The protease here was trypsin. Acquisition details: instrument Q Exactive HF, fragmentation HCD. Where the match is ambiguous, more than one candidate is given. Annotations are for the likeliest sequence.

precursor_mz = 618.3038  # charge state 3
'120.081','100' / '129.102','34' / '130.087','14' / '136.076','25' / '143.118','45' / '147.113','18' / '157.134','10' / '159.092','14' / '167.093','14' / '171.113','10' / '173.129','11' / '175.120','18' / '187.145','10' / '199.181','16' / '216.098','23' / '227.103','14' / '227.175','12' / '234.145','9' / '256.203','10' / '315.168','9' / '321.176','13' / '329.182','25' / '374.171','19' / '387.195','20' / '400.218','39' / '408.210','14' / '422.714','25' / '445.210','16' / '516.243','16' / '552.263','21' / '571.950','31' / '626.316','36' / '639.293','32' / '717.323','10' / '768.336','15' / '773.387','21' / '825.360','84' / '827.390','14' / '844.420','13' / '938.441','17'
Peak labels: 147.11 (y1) | 234.15 (y2) | 321.18 (y3) | 408.21 (y4) | 552.26 (y6) | 639.29 (y7) | 768.34 (y8) | 825.36 (y9) | 938.44 (y10) | 216.10 (b2) | 329.18 (b3) | 400.22 (b4) | 626.32 (b6) | 773.39 (b7) | 844.42 (b8) | 129.10 (y1-H2O) | 130.09 (y1-NH3) | 143.12 (int GL-CO) | 171.11 (int GL) | 227.10 (int PE) | 374.17 (int PEF) | 445.21 (int APEF) | 516.24 (int PEFAA) | 120.08 (imm(F))
Candidate: [Carbamidomethyl]-TGLAPEFAALGESGSSSSK
Confidence: likely, 70%
Other candidates: something else - long shot, 30%